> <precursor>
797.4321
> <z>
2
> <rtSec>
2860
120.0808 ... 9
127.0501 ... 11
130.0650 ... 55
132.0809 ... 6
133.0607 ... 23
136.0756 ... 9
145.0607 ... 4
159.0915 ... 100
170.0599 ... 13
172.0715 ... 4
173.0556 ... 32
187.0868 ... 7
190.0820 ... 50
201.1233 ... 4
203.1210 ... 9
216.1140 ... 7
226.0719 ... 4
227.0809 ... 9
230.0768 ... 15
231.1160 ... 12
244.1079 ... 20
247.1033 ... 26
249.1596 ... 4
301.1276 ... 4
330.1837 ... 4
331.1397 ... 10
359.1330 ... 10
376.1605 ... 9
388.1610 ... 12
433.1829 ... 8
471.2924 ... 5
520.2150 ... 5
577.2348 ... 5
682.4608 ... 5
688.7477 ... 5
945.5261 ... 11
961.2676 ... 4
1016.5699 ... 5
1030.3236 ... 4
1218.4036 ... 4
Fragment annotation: 945.5261 = y9; 1016.5699 = y10; 231.1160 = b2; 330.1837 = b3; 203.1210 = a2; 120.0808 = imm(F)
Leading candidate: MVVTFAPTGLTTEVK (0.60)
Precursor neutral mass: 1592.850 Da

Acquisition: The sample under study is from Arabidopsis thaliana. The sample: material: anthers; time: flower stage 12-15; genotype: QQS overexpression (35S:QQS-GFP); extract: anti-GFP immunoprecipitation. For digestion, trypsin was used. Measured on LTQ (HCD).